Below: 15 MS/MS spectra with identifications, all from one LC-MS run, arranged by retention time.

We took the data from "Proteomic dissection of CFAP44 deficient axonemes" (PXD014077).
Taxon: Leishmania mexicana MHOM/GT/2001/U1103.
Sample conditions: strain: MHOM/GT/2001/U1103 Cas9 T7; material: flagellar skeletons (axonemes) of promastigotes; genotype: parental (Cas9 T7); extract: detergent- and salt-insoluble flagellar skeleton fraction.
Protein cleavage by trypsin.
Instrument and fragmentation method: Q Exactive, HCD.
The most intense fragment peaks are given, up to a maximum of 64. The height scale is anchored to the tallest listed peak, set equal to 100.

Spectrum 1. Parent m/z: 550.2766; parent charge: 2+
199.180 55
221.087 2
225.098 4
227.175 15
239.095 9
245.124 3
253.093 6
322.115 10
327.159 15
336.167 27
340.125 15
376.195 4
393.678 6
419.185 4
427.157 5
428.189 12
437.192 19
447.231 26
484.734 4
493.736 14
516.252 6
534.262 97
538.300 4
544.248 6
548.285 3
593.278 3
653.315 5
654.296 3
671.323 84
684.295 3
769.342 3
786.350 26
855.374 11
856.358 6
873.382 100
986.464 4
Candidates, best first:
#1 LLSDHSANSR (confidence 99%)
Error: -2.9 ppm; Matched intensity: 94%; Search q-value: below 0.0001
Peak labels:
* 376.195 = y3
* 447.231 = y4
* 534.262 = y5
* 671.323 = y6
* 336.167 = y6++
* 786.350 = y7
* 393.678 = y7++
* 873.382 = y8
* 437.192 = y8++
* 986.464 = y9
* 493.736 = y9++
* 227.175 = b2
* 245.124 = y2-NH3
* 516.252 = y5-H2O
* 654.296 = y6-NH3
* 327.159 = y6-H2O++
* 855.374 = y8-H2O
* 856.358 = y8-NH3
* 428.189 = y8-H2O++
* 484.734 = y9-H2O++
* 548.285 = b5-H2O
* 199.180 = a2
* 225.098 = HS internal
* 253.093 = DH internal
* 322.115 = SDH-H2O internal
* 340.125 = SDH internal
* 427.157 = SDHS internal

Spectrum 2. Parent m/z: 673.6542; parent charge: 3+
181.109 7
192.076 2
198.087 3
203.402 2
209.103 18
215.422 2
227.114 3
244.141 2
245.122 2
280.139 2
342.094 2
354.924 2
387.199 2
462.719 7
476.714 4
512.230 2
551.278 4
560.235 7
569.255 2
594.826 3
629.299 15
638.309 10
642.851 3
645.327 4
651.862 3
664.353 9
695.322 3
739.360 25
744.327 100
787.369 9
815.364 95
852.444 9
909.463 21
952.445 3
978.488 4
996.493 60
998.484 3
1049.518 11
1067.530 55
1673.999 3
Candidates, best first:
#1 SRAGAADDAHASGLTSSTTSR (confidence 99%)
Error: -0.3 ppm; Matched intensity: 88%; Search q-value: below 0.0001
Peak labels:
* 551.278 = y5
* 638.309 = y6
* 739.360 = y7
* 852.444 = y8
* 909.463 = y9
* 996.493 = y10
* 1067.530 = y11
* 244.141 = b2
* 629.299 = b7
* 744.327 = b8
* 815.364 = b9
* 476.714 = b10++
* 512.230 = b11++
* 245.122 = y2-NH3
* 978.488 = y10-H2O
* 1049.518 = y11-H2O
* 227.114 = b2-NH3
* 787.369 = a9
* 181.109 = AH-CO internal
* 209.103 = AH internal
* 280.139 = AHA internal

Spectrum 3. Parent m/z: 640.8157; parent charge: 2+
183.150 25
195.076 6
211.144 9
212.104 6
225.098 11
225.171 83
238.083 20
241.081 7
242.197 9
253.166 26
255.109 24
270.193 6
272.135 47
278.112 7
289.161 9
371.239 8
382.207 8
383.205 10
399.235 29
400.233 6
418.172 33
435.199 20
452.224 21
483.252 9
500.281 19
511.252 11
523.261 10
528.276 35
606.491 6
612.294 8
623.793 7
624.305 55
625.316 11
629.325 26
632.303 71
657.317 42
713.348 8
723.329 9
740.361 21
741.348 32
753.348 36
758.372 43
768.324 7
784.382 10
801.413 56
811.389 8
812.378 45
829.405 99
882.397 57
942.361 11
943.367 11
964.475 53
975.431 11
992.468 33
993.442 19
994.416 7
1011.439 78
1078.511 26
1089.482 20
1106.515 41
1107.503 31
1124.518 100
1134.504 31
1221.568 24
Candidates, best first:
#1 RIEEETAYNR (confidence 99%)
Error: +0.9 ppm; Matched intensity: 75%; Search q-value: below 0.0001
Peak labels:
* 289.161 = y2
* 452.224 = y3
* 523.261 = y4
* 624.305 = y5
* 753.348 = y6
* 882.397 = y7
* 1011.439 = y8
* 1124.518 = y9
* 270.193 = b2
* 399.235 = b3
* 528.276 = b4
* 657.317 = b5
* 758.372 = b6
* 829.405 = b7
* 992.468 = b8
* 1106.515 = b9
* 272.135 = y2-NH3
* 435.199 = y3-NH3
* 994.416 = y8-NH3
* 1107.503 = y9-NH3
* 253.166 = b2-NH3
* 382.207 = b3-NH3
* 511.252 = b4-NH3
* 740.361 = b6-H2O
* 741.348 = b6-NH3
* 811.389 = b7-H2O
* 812.378 = b7-NH3
* 975.431 = b8-NH3
* 1089.482 = b9-NH3
* 242.197 = a2
* 371.239 = a3
* 500.281 = a4
* 629.325 = a5
* 801.413 = a7
* 964.475 = a8
* 1078.511 = a9
* 632.303 = p-NH3++
* 278.112 = YN internal

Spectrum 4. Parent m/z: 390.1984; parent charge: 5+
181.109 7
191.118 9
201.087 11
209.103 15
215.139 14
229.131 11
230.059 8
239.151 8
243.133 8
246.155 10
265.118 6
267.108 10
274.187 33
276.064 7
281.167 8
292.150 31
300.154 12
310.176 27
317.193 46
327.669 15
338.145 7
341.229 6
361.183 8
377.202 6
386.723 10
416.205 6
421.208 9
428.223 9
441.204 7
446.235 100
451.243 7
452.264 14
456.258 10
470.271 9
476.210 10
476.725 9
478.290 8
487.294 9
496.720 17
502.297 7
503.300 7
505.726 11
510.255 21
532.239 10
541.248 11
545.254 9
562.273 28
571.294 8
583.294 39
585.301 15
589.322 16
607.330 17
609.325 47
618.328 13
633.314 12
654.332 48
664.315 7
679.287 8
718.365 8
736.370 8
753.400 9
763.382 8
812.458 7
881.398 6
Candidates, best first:
#1 LEALRHEC(+57.02)NAVAHEAAR (confidence 99%)
Error: +0.8 ppm; Matched intensity: 50%; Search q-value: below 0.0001
Peak labels:
* 246.155 = y2
* 317.193 = y3
* 446.235 = y4
* 583.294 = y5
* 292.150 = y5++
* 654.332 = y6
* 327.669 = y6++
* 753.400 = y7
* 377.202 = y7++
* 243.133 = b2
* 562.273 = b9++
* 229.131 = y2-NH3
* 428.223 = y4-H2O
* 736.370 = y7-NH3
* 541.248 = y10-NH3++
* 215.139 = a2
* 181.109 = AH-CO internal
* 201.087 = EA internal
* 209.103 = AH internal
* 267.108 = HE internal
* 338.145 = AHE internal
* 341.229 = ALR internal
* 470.271 = EALR internal
* 478.290 = ALRH internal

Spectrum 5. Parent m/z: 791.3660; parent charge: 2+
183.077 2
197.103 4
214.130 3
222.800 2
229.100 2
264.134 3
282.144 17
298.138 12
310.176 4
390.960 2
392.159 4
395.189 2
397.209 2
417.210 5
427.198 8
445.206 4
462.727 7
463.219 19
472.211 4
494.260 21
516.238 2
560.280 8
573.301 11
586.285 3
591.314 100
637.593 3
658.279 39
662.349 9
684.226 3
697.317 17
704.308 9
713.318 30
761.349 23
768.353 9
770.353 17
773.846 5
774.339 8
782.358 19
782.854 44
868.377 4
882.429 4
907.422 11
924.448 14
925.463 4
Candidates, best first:
#1 GREEADARPMYMR (confidence 90%)
Error: -0.8 ppm; Matched intensity: 33%; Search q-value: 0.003
Peak labels:
* 697.317 = y5
* 924.448 = y7
* 462.727 = y7++
* 214.130 = b2
* 472.211 = b4
* 658.279 = b6
* 704.308 = b12++
* 907.422 = y7-NH3
* 197.103 = b2-NH3
* 868.377 = b8-NH3
* 782.358 = p-H2O++
* 782.854 = p-NH3++

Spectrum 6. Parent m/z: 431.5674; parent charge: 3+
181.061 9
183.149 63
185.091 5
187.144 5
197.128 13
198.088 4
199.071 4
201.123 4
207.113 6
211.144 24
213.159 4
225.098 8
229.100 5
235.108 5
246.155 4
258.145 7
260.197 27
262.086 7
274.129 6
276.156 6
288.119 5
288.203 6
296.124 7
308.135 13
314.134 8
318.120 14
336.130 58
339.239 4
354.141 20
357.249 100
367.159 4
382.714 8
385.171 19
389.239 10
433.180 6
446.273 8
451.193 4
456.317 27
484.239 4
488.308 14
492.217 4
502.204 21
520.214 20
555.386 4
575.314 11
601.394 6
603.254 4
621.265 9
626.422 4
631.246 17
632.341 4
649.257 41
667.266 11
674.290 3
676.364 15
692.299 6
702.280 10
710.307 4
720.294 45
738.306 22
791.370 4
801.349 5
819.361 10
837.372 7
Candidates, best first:
#1 ESHPSEAVVPIK (confidence 99%)
Error: +2.4 ppm; Matched intensity: 68%; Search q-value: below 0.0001
Peak labels:
* 260.197 = y2
* 357.249 = y3
* 456.317 = y4
* 555.386 = y5
* 626.422 = y6
* 354.141 = b3
* 451.193 = b4
* 667.266 = b6
* 738.306 = b7
* 837.372 = b8
* 339.239 = y3-H2O
* 199.071 = b2-H2O
* 336.130 = b3-H2O
* 433.180 = b4-H2O
* 520.214 = b5-H2O
* 649.257 = b6-H2O
* 720.294 = b7-H2O
* 819.361 = b8-H2O
* 710.307 = a7
* 183.149 = PI-CO internal
* 185.091 = PS internal
* 197.128 = VP internal
* 211.144 = PI internal
* 225.098 = SH internal
* 288.119 = SEA internal
* 296.124 = PSE-H2O internal
* 314.134 = PSE internal
* 385.171 = PSEA internal
* 484.239 = PSEAV internal

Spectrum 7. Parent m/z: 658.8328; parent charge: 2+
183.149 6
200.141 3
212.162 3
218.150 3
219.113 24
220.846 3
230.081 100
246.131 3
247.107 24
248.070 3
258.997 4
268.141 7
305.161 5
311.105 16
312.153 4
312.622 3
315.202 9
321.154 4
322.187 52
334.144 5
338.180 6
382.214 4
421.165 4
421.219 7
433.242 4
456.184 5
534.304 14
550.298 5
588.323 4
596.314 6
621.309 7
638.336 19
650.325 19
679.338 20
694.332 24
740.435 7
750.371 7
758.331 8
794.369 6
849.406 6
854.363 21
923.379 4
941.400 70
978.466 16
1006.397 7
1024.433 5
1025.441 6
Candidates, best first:
#1 (-17.03)-QRRVDEVEFR (confidence 90%)
Error: -9.3 ppm; Matched intensity: 26%; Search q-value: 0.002
Peak labels:
* 322.187 = y2
* 550.298 = y4
* 679.338 = y5
* 794.369 = y6
* 268.141 = b2
* 638.336 = b5
* 305.161 = y2-NH3
* 621.309 = b5-NH3
* 978.466 = b8-NH3
* 650.325 = p-NH3++

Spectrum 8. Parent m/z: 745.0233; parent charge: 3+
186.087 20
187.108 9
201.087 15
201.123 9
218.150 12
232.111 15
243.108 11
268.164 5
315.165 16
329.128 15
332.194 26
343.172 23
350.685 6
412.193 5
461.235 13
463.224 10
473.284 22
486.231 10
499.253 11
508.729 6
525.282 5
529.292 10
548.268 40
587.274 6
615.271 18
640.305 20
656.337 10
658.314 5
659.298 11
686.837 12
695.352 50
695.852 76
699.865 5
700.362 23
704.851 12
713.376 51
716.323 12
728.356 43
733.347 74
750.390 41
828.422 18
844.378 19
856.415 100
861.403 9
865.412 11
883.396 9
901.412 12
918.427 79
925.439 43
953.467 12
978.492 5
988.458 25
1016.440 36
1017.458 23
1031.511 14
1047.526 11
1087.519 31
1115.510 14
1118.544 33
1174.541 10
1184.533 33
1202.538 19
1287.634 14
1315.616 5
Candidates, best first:
#1 AEERELQC(+57.02)VSLGQGQSENAK (confidence 99%)
Error: +1.8 ppm; Matched intensity: 60%; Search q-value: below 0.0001
Peak labels:
* 218.150 = y2
* 332.194 = y3
* 461.235 = y4
* 548.268 = y5
* 733.347 = y7
* 861.403 = y8
* 918.427 = y9
* 1031.511 = y10
* 1118.544 = y11
* 201.087 = b2
* 486.231 = b4
* 615.271 = b5
* 728.356 = b6
* 856.415 = b7
* 1016.440 = b8
* 508.729 = b8++
* 1115.510 = b9
* 1202.538 = b10
* 1315.616 = b11
* 658.314 = b11++
* 686.837 = b12++
* 201.123 = y2-NH3
* 315.165 = y3-NH3
* 659.298 = y6-NH3
* 716.323 = y7-NH3
* 844.378 = y8-NH3
* 865.412 = y16-H2O++
* 1184.533 = b10-H2O
* 587.274 = a5
* 700.362 = a6
* 828.422 = a7
* 1087.519 = a9
* 1287.634 = a11
* 186.087 = GQ internal
* 187.108 = VS internal
* 243.108 = GQG internal

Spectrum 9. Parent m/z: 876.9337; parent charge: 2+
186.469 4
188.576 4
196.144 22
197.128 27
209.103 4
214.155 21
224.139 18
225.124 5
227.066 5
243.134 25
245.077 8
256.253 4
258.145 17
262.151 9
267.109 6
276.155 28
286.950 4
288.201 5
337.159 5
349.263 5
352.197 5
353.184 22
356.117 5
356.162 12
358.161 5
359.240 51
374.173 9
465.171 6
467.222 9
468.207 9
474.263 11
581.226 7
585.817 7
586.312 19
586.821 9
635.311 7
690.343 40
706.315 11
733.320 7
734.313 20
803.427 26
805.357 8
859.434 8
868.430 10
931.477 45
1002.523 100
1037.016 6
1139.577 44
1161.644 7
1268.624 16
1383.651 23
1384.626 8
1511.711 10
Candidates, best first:
#1 QLQDEHAQISEDALR (confidence 99%)
Error: +5.1 ppm; Matched intensity: 64%; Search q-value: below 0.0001
Peak labels:
* 288.201 = y2
* 359.240 = y3
* 474.263 = y4
* 690.343 = y6
* 803.427 = y7
* 931.477 = y8
* 1002.523 = y9
* 1139.577 = y10
* 1268.624 = y11
* 1383.651 = y12
* 1511.711 = y13
* 224.139 = b2-H2O
* 225.124 = b2-NH3
* 352.197 = b3-H2O
* 353.184 = b3-NH3
* 467.222 = b4-H2O
* 468.207 = b4-NH3
* 734.313 = b6-NH3
* 805.357 = b7-NH3
* 214.155 = a2
* 209.103 = HA internal
* 227.066 = DE-H2O internal
* 245.077 = DE internal
* 267.109 = EH internal
* 337.159 = HAQ internal

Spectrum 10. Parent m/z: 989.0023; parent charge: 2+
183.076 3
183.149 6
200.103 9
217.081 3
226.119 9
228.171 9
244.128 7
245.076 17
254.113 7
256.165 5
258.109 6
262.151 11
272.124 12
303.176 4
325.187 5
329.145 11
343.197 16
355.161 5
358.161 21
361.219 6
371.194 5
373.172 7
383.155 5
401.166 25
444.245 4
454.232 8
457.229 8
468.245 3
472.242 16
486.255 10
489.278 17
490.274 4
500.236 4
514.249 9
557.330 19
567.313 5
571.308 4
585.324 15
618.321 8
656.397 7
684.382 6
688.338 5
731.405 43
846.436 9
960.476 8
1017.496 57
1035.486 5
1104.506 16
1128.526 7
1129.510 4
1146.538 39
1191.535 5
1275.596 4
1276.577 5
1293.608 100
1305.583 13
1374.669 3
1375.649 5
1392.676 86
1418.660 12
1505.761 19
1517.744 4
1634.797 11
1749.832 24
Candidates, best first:
#1 VKDEIVFEGNDLEQVSR (confidence 99%)
Error: +2.5 ppm; Matched intensity: 77%; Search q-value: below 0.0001
Peak labels:
* 262.151 = y2
* 361.219 = y3
* 489.278 = y4
* 618.321 = y5
* 731.405 = y6
* 846.436 = y7
* 960.476 = y8
* 1017.496 = y9
* 1146.538 = y10
* 1293.608 = y11
* 1392.676 = y12
* 1505.761 = y13
* 1634.797 = y14
* 1749.832 = y15
* 228.171 = b2
* 343.197 = b3
* 472.242 = b4
* 585.324 = b5
* 1128.526 = y10-H2O
* 1129.510 = y10-NH3
* 1275.596 = y11-H2O
* 1276.577 = y11-NH3
* 1374.669 = y12-H2O
* 1375.649 = y12-NH3
* 325.187 = b3-H2O
* 454.232 = b4-H2O
* 567.313 = b5-H2O
* 444.245 = a4
* 557.330 = a5
* 217.081 = DE-CO internal
* 244.128 = KD internal
* 245.076 = DE internal
* 258.109 = EQ internal
* 355.161 = KDE-H2O internal
* 358.161 = DEI internal
* 371.194 = LEQ internal
* 373.172 = KDE internal
* 457.229 = DEIV internal
* 486.255 = KDEI internal

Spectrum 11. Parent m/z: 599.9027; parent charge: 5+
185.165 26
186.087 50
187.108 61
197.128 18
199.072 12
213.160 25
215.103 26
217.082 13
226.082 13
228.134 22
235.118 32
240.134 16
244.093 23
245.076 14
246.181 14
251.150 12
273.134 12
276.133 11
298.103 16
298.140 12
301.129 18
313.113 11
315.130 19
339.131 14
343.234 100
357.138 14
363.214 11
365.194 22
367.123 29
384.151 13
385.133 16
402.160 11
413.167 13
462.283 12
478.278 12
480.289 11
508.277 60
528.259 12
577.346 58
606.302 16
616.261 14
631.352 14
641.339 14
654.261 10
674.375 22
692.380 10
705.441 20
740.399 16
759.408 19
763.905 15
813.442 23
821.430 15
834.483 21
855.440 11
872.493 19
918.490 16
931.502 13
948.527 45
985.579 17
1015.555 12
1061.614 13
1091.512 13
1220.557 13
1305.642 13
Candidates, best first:
#1 ANESVDVLNLHYYTADELNEKPHPVK (confidence 90%)
Error: +1.6 ppm; Matched intensity: 39%; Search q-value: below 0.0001
Peak labels:
* 246.181 = y2
* 343.234 = y3
* 480.289 = y4
* 577.346 = y5
* 705.441 = y6
* 834.483 = y7
* 948.527 = y8
* 1061.614 = y9
* 186.087 = b2
* 315.130 = b3
* 402.160 = b4
* 616.261 = b6
* 462.283 = y4-H2O
* 931.502 = y8-NH3
* 298.103 = b3-NH3
* 384.151 = b4-H2O
* 385.133 = b4-NH3
* 363.214 = KPH internal
* 365.194 = NLH internal
* 478.278 = LNLH internal
* 528.259 = NLHY internal

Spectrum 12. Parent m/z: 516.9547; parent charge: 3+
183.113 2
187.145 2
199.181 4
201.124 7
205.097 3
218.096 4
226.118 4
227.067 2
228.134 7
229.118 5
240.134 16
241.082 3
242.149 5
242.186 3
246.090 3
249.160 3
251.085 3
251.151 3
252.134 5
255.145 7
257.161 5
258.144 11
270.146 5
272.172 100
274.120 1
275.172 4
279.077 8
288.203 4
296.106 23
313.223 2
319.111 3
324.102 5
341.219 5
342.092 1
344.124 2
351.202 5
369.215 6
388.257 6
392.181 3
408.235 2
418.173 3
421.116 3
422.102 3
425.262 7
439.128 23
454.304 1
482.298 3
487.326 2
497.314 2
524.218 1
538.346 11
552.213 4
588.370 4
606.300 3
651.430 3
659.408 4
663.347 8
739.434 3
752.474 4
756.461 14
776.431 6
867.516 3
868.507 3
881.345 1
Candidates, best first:
#1 C(+57.02)YDLLKPATVLQK (confidence 99%)
Error: +2.7 ppm; Matched intensity: 34%; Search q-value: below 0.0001
Peak labels:
* 275.172 = y2
* 388.257 = y3
* 487.326 = y4
* 588.370 = y5
* 659.408 = y6
* 756.461 = y7
* 324.102 = b2
* 439.128 = b3
* 552.213 = b4
* 257.161 = y2-H2O
* 258.144 = y2-NH3
* 739.434 = y7-NH3
* 421.116 = b3-H2O
* 296.106 = a2
* 524.218 = a4
* 252.134 = PAT-H2O internal
* 270.146 = PAT internal
* 341.219 = VLQ internal
* 369.215 = PATV internal
* 392.181 = YDL internal
* 482.298 = PATVL internal

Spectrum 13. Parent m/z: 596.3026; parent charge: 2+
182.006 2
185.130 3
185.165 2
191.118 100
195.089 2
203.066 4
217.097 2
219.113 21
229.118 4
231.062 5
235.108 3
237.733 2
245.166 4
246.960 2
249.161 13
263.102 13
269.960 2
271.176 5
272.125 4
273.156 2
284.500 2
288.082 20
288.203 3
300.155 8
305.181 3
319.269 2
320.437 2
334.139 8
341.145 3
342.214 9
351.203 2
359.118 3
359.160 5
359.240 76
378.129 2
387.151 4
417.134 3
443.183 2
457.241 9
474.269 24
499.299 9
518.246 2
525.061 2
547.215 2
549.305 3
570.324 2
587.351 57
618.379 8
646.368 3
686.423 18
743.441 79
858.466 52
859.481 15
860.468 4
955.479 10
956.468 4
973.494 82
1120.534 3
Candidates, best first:
#1 AFDDGVLDALR (confidence 99%)
Error: -2.1 ppm; Matched intensity: 85%; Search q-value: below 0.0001
Peak labels:
* 288.203 = y2
* 359.240 = y3
* 474.269 = y4
* 587.351 = y5
* 686.423 = y6
* 743.441 = y7
* 858.466 = y8
* 973.494 = y9
* 219.113 = b2
* 334.139 = b3
* 271.176 = y2-NH3
* 342.214 = y3-NH3
* 457.241 = y4-NH3
* 570.324 = y5-NH3
* 955.479 = y9-H2O
* 956.468 = y9-NH3
* 191.118 = a2
* 185.130 = AL internal
* 203.066 = DD-CO internal
* 229.118 = LD internal
* 231.062 = DD internal
* 235.108 = FD-CO internal
* 263.102 = FD internal
* 272.125 = DGV internal
* 288.082 = DDG internal
* 300.155 = LDA internal
* 378.129 = FDD internal
* 387.151 = DDGV internal

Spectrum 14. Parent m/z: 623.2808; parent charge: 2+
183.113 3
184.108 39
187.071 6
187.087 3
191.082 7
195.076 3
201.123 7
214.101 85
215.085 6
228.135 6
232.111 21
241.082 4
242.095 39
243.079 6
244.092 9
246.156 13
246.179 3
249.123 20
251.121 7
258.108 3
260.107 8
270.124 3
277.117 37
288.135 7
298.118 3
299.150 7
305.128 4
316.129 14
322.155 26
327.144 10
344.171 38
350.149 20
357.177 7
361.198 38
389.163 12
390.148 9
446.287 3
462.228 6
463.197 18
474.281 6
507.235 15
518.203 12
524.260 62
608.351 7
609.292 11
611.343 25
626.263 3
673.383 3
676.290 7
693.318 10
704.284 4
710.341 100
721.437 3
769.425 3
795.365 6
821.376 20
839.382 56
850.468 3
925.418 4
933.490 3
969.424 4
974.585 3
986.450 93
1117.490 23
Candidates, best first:
#1 QMFEWYWR (confidence 99%)
Error: +2.7 ppm; Matched intensity: 69%; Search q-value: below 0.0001
Peak labels:
* 361.198 = y2
* 524.260 = y3
* 710.341 = y4
* 839.382 = y5
* 986.450 = y6
* 1117.490 = y7
* 260.107 = b2
* 344.171 = y2-NH3
* 507.235 = y3-NH3
* 693.318 = y4-NH3
* 821.376 = y5-H2O
* 969.424 = y6-NH3
* 242.095 = b2-H2O
* 243.079 = b2-NH3
* 389.163 = b3-H2O
* 390.148 = b3-NH3
* 518.203 = b4-H2O
* 704.284 = b5-H2O
* 232.111 = a2
* 249.123 = FE-CO internal
* 277.117 = FE internal
* 288.135 = EW-CO internal
* 298.118 = EW-H2O internal
* 316.129 = EW internal
* 322.155 = WY-CO internal
* 350.149 = WY internal
* 463.197 = FEW internal
* 626.263 = FEWY internal

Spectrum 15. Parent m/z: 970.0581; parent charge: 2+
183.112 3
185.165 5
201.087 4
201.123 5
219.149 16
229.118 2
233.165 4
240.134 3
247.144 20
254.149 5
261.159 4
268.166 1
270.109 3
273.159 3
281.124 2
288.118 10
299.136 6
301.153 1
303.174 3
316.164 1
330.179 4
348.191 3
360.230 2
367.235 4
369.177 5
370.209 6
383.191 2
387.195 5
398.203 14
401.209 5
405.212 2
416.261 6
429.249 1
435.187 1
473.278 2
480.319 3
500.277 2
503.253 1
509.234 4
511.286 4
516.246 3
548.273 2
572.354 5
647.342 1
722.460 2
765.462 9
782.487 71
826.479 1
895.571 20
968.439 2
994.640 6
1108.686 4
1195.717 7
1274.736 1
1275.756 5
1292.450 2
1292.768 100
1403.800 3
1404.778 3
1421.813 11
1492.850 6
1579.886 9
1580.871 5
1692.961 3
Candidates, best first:
#1 VFLSAEPSNVIPIGVLQR (confidence 99%)
Error: +4.0 ppm; Matched intensity: 84%; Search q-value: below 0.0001
Peak labels:
* 303.174 = y2
* 416.261 = y3
* 572.354 = y5
* 782.487 = y7
* 895.571 = y8
* 994.640 = y9
* 1108.686 = y10
* 1195.717 = y11
* 1292.768 = y12
* 1421.813 = y13
* 1492.850 = y14
* 1579.886 = y15
* 1692.961 = y16
* 247.144 = b2
* 360.230 = b3
* 647.342 = b6
* 765.462 = y7-NH3
* 1275.756 = y12-NH3
* 1403.800 = y13-H2O
* 1404.778 = y13-NH3
* 429.249 = b4-H2O
* 219.149 = a2
* 183.112 = LS-H2O internal
* 201.087 = AE internal
* 201.123 = LS internal
* 233.165 = FL-CO internal
* 261.159 = FL internal
* 268.166 = PIG internal
* 270.109 = SAE-H2O internal
* 281.124 = PSN-H2O internal
* 288.118 = SAE internal
* 299.136 = PSN internal
* 301.153 = SNV internal
* 330.179 = FLS-H2O internal
* 348.191 = FLS internal
* 367.235 = PIGV internal
* 398.203 = PSNV internal
* 480.319 = PIGVL internal
* 511.286 = PSNVI internal